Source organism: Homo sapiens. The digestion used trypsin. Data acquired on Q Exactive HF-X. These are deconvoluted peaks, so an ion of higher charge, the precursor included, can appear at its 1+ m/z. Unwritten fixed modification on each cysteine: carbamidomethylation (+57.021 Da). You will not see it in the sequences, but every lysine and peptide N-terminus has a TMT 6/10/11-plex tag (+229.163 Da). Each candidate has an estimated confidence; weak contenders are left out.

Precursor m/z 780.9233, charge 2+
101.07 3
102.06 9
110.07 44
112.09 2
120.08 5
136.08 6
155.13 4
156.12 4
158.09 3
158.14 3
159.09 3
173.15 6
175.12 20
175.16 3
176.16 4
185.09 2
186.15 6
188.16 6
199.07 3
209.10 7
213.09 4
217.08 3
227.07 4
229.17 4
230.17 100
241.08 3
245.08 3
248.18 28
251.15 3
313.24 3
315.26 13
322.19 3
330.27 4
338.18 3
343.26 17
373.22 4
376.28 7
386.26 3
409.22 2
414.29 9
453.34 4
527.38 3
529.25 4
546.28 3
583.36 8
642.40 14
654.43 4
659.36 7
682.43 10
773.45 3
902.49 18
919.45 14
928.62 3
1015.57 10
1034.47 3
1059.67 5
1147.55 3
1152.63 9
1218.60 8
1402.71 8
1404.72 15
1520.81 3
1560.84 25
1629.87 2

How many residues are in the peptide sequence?
11 residues in total.

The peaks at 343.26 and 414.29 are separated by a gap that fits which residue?
The residue matching the gap of 71.03 is alanine (A), residue mass 71.04.

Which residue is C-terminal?
R, arginine.

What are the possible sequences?
#1 LALDMEIHAYR (prob. 99%)

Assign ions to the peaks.
102.06 -> Imm-E | 110.07 -> Imm-H | 112.09 -> Imm-R-NH3 | 136.08 -> Imm-Y | 158.09 -> y(1)-NH3 | 175.12 -> y(1) | 230.17 -> tag ion | 315.26 -> a(1) | 322.19 -> IHA internal | 338.18 -> y(2) | 343.26 -> b(1) | 409.22 -> y(3) | 414.29 -> b(2) | 527.38 -> b(3) | 529.25 -> y(4)-NH3 | 546.28 -> y(4) | 642.40 -> b(4) | 659.36 -> y(5) | 773.45 -> b(5) | 902.49 -> b(6) | 919.45 -> y(7) | 1015.57 -> b(7) | 1034.47 -> y(8) | 1147.55 -> y(9) | 1152.63 -> b(8) | 1218.60 -> y(10) | 1560.84 -> p

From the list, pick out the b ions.
b1, b2, b3, b4, b5, b6, b7 and b8.

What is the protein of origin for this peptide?
Prelamin-A/C (LMNA, P02545), residues 367 to 377.

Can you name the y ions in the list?
y1, y2, y3, y4, y5, y7, y8, y9 and y10.